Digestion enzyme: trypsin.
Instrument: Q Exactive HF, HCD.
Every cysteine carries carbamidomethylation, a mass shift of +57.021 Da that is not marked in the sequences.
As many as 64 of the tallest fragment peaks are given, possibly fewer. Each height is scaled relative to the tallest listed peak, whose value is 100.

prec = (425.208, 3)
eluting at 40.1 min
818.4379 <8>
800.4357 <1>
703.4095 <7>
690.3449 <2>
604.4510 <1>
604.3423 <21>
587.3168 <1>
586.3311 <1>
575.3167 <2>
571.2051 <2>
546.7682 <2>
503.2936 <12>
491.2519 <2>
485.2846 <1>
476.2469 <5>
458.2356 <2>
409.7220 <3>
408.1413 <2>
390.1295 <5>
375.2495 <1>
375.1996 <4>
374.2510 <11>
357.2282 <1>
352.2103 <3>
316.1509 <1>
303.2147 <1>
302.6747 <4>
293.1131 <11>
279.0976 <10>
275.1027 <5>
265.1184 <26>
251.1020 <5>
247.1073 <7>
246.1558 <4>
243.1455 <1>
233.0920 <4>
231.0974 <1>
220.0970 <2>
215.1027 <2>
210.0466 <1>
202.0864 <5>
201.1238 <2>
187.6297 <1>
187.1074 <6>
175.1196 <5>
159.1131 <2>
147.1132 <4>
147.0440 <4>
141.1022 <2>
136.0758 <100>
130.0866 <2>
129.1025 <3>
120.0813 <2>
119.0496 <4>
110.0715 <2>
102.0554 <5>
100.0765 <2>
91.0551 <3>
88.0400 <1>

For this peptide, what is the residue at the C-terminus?
Lysine (K).

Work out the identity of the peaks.
y1 +K 147.1132
y2 +R 303.2147
y3 +A 374.2510
y3 2+ 187.6297
y4 +E 503.2936
y5 +T 604.3423
y5 2+ 302.6747
y6 +V 703.4095
y6 2+ 352.2103
y7 +D 818.4379
y7 2+ 409.7220
y8 2+ +Y 491.2519
b2 +YE 293.1131
b4 +YD 571.2051
y1-H2O 129.1025
y1-NH3 130.0866
y3-NH3 357.2282
y4-H2O 485.2846
y4-H2O 2+ 243.1455
y5-H2O 586.3311
y5-NH3 587.3168
y9-H2O 2+ 546.7682
b2-H2O 275.1027
a2 265.1184
int. DV-CO 187.1074
int. VT 201.1238
int. DV 215.1027
int. TE 231.0974
int. YD-CO 251.1020
int. YD 279.0976
int. DVT 316.1509
int. EYD-H2O 390.1295
int. EYD 408.1413
int. TEAR 458.2356
immonium D 88.0400
immonium E 102.0554
immonium Y 136.0758

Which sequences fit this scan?
YEYDVTEARK
Confidence in the match: confident, 99%
Lower-ranked matches: none in contention

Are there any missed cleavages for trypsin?
n = 1; after R9.